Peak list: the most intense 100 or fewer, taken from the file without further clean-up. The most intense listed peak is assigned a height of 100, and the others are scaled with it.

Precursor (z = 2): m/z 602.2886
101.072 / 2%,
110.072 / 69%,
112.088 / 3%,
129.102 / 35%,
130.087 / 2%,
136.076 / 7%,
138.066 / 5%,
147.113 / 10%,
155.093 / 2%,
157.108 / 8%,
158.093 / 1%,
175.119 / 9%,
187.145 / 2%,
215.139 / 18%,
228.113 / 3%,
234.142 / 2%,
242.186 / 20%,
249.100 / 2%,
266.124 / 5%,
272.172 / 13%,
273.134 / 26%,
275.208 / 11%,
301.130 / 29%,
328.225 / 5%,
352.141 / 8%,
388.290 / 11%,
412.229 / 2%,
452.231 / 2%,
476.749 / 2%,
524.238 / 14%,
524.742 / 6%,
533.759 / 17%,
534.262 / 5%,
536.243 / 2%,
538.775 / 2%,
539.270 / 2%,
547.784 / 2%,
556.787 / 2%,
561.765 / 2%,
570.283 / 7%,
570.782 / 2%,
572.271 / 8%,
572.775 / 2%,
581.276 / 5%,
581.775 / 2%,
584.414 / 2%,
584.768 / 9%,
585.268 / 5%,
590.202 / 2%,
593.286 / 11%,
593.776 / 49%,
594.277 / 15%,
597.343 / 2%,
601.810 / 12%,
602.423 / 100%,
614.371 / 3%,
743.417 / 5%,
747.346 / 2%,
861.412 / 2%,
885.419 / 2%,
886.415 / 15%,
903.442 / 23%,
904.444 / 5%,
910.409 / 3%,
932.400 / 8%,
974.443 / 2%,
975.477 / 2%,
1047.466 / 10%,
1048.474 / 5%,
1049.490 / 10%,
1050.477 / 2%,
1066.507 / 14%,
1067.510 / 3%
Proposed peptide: HYC[Carbamidomethyl]ESVRPR
Conf.: very strong
Modified residues: carbamidomethylation on C3
Mass error: +1.0 ppm
Share of listed intensity explained: 49%
Cleavages seen: 6 of 8
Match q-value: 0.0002
Protein match: LIM and cysteine-rich domains protein 1 (Lmcd1, Q8VEE1)
Position in protein: 299-307
Measured neutral mass: 1202.563 Da
Stretches of unproven order: S5-R7
Fragment assignments: imm. H 110.072; imm. R-NH3 112.088; imm. Y 136.076; y(1)-H2O 157.108; y(1)-NH3 158.093; y(1) 175.119; y(2) 272.172; a(2) 273.134; b(2) 301.130; y(7) 2+ 452.231; y(8) 2+ 533.759; y(8) 2+ isotope 534.262; b(4) 590.202; p-H2O 2+ 593.286; p-NH3 2+ 593.776; p-NH3 2+ isotope 594.277; y(5)-NH3 597.343; y(5) 614.371; y(6) 743.417; y(7)-NH3 886.415; y(7) 903.442; y(7) isotope 904.444; b(7) 932.400; y(8)-NH3 1049.490; y(8) 1066.507; y(8) isotope 1067.510

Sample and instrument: Species sampled: Mus musculus. Conditions of this sample: strain: immortalized brown preadipocytes; material: conditioned medium of differentiated brown adipocytes; medium: serum-free medium, 24 h; extract: 3-kDa concentrated secreted proteins, in-gel tryptic digest. Enzymatic digestion was performed using trypsin. Mass spectrometer used: Q Exactive.